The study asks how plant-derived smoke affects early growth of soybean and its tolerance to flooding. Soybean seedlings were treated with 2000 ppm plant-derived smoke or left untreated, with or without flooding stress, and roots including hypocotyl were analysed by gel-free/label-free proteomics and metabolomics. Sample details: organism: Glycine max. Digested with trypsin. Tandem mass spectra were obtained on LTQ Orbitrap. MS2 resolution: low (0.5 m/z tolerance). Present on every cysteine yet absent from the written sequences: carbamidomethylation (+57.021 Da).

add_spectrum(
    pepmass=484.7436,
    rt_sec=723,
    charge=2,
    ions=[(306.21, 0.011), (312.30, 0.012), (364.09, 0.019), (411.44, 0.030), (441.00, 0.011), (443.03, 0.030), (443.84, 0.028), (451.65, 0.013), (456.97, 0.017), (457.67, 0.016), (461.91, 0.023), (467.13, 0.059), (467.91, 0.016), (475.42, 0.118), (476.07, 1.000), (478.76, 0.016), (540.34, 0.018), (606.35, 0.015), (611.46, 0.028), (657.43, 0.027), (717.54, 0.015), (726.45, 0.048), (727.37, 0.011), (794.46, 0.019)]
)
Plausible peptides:
1) ELDAEVHR: confident
Modified residues: none
Elemental formula: C40H65N13O15
Precursor mass error: +0.3 ppm
Residues whose order the peaks leave open: E1-L2, A4-V6
Assigned peaks:
m/z 312.30: y2+
m/z 476.07: prec-H2O++
m/z 611.46: y5+
m/z 657.43: b6+
m/z 726.45: y6+
m/z 727.37: y6+ iso1
m/z 794.46: b7+